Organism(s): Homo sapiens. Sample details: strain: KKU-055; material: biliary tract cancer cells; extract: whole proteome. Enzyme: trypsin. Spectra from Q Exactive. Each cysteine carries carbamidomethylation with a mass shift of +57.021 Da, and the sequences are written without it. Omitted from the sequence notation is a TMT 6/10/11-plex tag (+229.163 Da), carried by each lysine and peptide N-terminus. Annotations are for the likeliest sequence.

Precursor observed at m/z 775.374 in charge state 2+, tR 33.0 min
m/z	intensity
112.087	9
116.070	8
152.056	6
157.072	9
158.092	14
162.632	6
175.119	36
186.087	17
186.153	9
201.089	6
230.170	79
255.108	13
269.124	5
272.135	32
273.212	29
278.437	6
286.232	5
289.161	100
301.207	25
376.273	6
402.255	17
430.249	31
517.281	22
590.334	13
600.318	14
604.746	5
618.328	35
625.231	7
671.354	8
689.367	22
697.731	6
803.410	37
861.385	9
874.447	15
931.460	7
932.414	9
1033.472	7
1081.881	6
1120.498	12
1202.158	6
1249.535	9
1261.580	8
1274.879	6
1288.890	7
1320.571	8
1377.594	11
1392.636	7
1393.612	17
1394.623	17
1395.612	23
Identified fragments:
immonium R-17 112.09
y1-17 158.09
y1 175.12
AN internal 186.09
cleaved tag 230.17
y2-17 272.14
a1 273.21
y2 289.16
b1 301.21
a2 402.26
b2 430.25
b3 517.28
a4 590.33
b4-18 600.32
b4 618.33
b5-18 671.35
b5 689.37
b6 803.41
y8 861.39
b7 874.45
b8 931.46
y9 932.41
y10 1033.47
y11 1120.50
y12 1249.54
b11 1261.58
Suggested sequence: AESTANAGQSDNR
Match probability: 99%
PTMs: only the fixed ones
Chemical formula: C57[13C]4H101N20[15N]O26
Calculated mass: 1548.7331 Da
Bonds covered: 10 of 12